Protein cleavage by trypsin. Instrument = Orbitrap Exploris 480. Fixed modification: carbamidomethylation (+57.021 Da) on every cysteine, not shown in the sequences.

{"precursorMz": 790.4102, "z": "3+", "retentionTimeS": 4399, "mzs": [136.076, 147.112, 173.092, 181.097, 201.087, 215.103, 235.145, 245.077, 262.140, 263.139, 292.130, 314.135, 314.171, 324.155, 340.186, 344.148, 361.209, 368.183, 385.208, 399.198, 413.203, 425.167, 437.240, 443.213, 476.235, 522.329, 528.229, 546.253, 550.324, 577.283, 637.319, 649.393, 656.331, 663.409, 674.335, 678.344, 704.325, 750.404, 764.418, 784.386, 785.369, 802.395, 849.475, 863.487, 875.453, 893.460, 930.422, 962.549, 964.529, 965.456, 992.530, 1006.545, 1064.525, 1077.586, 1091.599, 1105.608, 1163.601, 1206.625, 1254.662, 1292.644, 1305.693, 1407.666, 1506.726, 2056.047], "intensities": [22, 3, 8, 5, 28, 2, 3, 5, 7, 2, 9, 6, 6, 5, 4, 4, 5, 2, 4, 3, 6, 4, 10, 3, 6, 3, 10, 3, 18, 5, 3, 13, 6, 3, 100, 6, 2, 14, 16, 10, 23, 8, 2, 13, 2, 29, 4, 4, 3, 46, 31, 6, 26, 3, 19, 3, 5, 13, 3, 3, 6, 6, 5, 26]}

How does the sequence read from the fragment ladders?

A precursor at m/z 790.4102 with charge 3+ means a neutral mass of 2368.209 Da.

y series from the C-terminal end, starting value H2O + H+ (19.018):
y1 147.112: +128.094 = K
y2 262.140: +115.028 = D
y3 361.209: +99.069 = V
y4 476.235: +115.026 = D
y5 577.283: +101.048 = T
y6 674.335: +97.052 = P
y7 802.395: +128.060 = Q
y8 965.456: +163.061 = Y
y9 1064.525: +99.069 = V
y10 1163.601: +99.076 = V
y11 1292.644: +129.043 = E
y12 1407.666: +115.022 = D
y13 1506.726: +99.060 = V
y(n) 2056.047: +549.321 = an open gap
Difference between MH+ and the last y ion: 313.17 = an open gap

Reading from the N-terminal end, the b series starts at a proton (1.007):
b2 201.087: +200.080 = a gap that could be A + E
b3 314.171: +113.084 = L/I
b(n) 637.319: +323.148 = a gap that could be H + W
b(n) 750.404: +113.085 = L/I
b(n) 863.487: +113.083 = L/I
b(n) 962.549: +99.062 = V
b(n) 1077.586: +115.037 = D
b(n) 1206.625: +129.039 = E
b(n) 1305.693: +99.068 = V

Combined: [200.080]L[323.148]LLVDEVVYQPTDVDK. These steps give only the mass of each gap. Any L could be I.

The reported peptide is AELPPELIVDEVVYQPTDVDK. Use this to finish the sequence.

AE accounts for the 200.080 gap (calc. 200.080).
PPE accounts for the 323.148 gap (calc. 323.148).
The peptide's calculated mass is 2368.205 Da.

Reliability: 99%
Ions assigned:
mz,ion
136.076,Imm-Y
147.112,y1
173.092,a2
201.087,b2
215.103,internal-VD
235.145,internal-VY-CO
245.077,internal-DE
262.140,y2
263.139,internal-VY
292.130,internal-YQ
314.135,internal-PTD
314.171,b3
324.155,internal-PPE
340.186,internal-ELP
344.148,internal-VDE
361.209,y3
413.203,internal-PTDV
437.240,internal-ELPP
443.213,internal-VDEV
476.235,y4
528.229,internal-PTDVD
550.324,internal-PPELI
577.283,y5
637.319,b6
649.393,internal-PPELIV
656.331,y6-H2O
674.335,y6
750.404,b7
784.386,y7-H2O
785.369,y7-NH3
802.395,y7
863.487,b8
962.549,b9
965.456,y8
1064.525,y9
1077.586,b10
1163.601,y10
1206.625,b11
1292.644,y11
1305.693,b12
1407.666,y12
1506.726,y13
2056.047,y18